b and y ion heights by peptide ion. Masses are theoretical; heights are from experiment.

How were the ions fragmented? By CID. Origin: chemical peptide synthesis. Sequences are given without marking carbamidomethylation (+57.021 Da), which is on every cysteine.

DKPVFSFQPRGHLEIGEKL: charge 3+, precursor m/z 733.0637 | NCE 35
244.1292 10 b2
559.3450 20 y5
688.8859 80 y12++
762.4201 20 y13++
805.9361 40 y14++
819.9230 30 b14++
821.4192 10 b7
876.4650 10 b15++
879.4703 140 y15++
929.0045 50 y16++
969.4971 60 b17++
977.5309 999 y17++

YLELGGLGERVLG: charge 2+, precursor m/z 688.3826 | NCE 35
277.1547 130 b2
288.1918 10 y3
406.1973 190 b3
444.2929 100 y4
519.2813 130 b4
544.7904 450 b10++
550.3090 60 y11++
573.3355 100 y5
576.3028 80 b5
594.3246 869 b11++
606.8510 40 y12++
630.3569 480 y6
633.3243 70 b6
650.8666 999 b12++
743.4410 80 y7
746.4083 190 b7
800.4625 230 y8
803.4298 50 b8
857.4839 460 y9
932.4724 70 b9
970.5680 260 y10
1088.5735 100 b10
1099.6106 200 y11
1187.6418 400 b11

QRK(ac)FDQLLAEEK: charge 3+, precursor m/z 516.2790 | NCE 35
228.1399 10 b3++
276.1554 160 y2
285.1670 20 b2
295.1632 60 y5++
301.6741 50 b4++
351.7053 70 y6++
359.1876 260 b5++
405.1980 120 y3
415.7346 130 y7++
423.2169 300 b6++
455.2725 30 b3
473.2480 70 y8++
476.2351 669 y4
479.7589 529 b7++
536.3009 230 b8++
546.7822 20 y9++
571.8195 110 b9++
589.3192 999 y5
602.3409 50 b4
631.8350 60 y10++
636.3408 150 b10++
700.8621 110 b11++
702.4033 350 y6
709.8856 40 y11++
717.3679 400 b5
830.4618 170 y7
845.4265 60 b6
945.4888 30 y8
958.5105 40 b7

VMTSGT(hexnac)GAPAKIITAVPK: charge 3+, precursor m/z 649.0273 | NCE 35
231.1162 70 b2
244.1656 10 y2
332.1638 20 b3
515.3188 10 y5
519.3395 30 y10++
554.8581 10 y11++
583.3688 20 y12++
628.4028 10 y6
735.4323 20 y13++
741.4869 20 y7
763.9431 90 y14++
807.4590 130 y15++
857.9829 999 y16++
923.5032 30 y17++

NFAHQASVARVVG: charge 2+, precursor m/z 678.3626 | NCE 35
262.1186 40 b2
274.1761 20 y3
333.1557 40 b3
430.2773 70 y4
443.7589 20 y9++
470.2146 110 b4
501.3144 110 y5
512.2883 290 y10++
541.7781 190 b10++
547.8069 130 y11++
591.3123 470 b11++
598.2732 130 b5
600.3828 60 y6
621.3411 80 y12++
640.8466 999 b12++
669.3104 220 b6
687.4148 150 y7
756.3423 40 b7
758.4519 300 y8
855.4108 40 b8
886.5105 310 y9
926.4479 50 b9
1023.5694 190 y10
1082.5490 20 b10
1094.6066 70 y11